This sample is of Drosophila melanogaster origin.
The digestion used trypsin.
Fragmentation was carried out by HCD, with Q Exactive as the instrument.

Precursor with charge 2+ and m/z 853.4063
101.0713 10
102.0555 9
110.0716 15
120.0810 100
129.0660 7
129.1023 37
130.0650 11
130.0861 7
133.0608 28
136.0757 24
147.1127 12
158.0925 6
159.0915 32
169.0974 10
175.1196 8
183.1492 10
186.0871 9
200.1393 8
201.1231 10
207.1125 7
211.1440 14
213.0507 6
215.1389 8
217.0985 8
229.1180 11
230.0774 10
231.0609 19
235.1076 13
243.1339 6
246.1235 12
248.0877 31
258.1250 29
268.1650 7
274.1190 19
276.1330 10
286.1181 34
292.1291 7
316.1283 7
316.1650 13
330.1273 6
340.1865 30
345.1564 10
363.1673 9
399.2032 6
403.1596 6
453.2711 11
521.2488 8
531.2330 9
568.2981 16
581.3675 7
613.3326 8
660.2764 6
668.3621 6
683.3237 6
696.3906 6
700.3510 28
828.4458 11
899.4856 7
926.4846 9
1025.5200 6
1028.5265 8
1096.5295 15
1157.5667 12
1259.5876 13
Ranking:
1. AGFSWEEAKPLEIDN 99%
Formula: C77H112N18O26
Calculated mass: 1704.7995 Da
Intensity explained: 68%
Cleavages seen: 10 of 14
Order not shown by the fragments: A1-G2, P10-I13
Fragment matches:
ion	m/z
immonium F	120.08
immonium W	159.09
y2	248.09
PLE internal	340.19
b3-H2O	258.13
y6	700.35
y1	133.06
SW internal	274.12
y2-NH3	231.06
PLEID internal	568.30
PL internal	211.14
FS internal	235.11
y10	1157.57
SW-CO internal	246.12
ID internal	229.12
y7	828.45
PLEI internal	453.27
b3	276.13
b4-H2O	345.16
PL-CO internal	183.15
ID-CO internal	201.12
a2	101.07
y2-H2O	230.08
b5-H2O	531.23
b4	363.17
immonium E	102.06
y9	1028.53
LE-CO internal	215.14
FS-H2O internal	217.10
AK internal	200.14
GFS internal	292.13
b2	129.07
y8	899.49
WE internal	316.13
FS-CO internal	207.11
y6-NH3	683.32
SWE internal	403.16
EEA internal	330.13
b6-H2O	660.28
LE internal	243.13